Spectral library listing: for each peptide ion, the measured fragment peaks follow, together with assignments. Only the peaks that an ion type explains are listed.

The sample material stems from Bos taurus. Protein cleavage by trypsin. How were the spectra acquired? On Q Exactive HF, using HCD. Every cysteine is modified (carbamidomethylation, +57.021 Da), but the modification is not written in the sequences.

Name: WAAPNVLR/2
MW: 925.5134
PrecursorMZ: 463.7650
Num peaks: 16
159.092 73 W immonium
175.119 24 y_1
230.129 35 a_2
258.124 45 b_2
299.687 17 y_5(2+)
311.171 9 int(PNV)
329.161 8 b_3
335.207 3 y_6(2+)
424.258 4 int(PNVL)
455.255 5 parent-17(2+)
501.315 12 y_4
581.338 11 y_5-17
598.365 90 y_5
652.380 5 y_6-17
669.401 81 y_6
740.439 100 y_7
Estimated probability: 99%